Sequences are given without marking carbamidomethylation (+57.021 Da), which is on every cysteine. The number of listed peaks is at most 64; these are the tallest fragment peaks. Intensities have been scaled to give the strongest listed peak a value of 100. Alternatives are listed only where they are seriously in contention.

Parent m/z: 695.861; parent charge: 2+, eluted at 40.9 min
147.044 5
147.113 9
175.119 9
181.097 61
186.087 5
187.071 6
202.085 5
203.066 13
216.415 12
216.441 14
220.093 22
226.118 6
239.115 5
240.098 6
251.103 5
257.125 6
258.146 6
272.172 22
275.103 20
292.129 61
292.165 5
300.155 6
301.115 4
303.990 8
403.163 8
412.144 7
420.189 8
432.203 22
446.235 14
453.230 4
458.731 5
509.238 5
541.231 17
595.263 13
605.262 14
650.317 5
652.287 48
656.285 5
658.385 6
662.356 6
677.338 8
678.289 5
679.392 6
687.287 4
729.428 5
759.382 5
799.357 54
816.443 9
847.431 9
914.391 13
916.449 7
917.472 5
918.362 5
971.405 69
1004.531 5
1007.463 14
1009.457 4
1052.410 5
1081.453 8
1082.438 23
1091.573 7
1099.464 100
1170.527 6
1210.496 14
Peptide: LGESSTSAVLPSSR (0.90)
Formula: C57H99N17O23
Calculated monoisotopic mass: 1389.7100 Da
Bonds covered: 7 of 13
Protein's organism: Bos taurus
Explained peaks: {"446.24": "y4", "816.44": "y8", "175.12": "y1", "1091.57": "y11", "300.16": "b3", "658.39": "y6", "1004.53": "y10", "729.43": "y7"}
Likely also present: YQQGDFGYCPR/2 at m/z 695.79, with y2 272.17, b2 292.13, b3 420.19, y3 432.20, y4 595.26, y5 652.29, y6 799.36, y8 971.41, y9 1099.46

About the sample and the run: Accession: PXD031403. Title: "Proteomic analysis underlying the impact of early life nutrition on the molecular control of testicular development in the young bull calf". The biological material was derived from Bos taurus. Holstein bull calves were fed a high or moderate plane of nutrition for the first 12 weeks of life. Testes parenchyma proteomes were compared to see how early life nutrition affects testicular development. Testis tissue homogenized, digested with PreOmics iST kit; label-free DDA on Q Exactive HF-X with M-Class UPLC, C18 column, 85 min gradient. Sample details: material: testes parenchyma. The proteins had been digested by trypsin. The spectra were recorded with HCD fragmentation.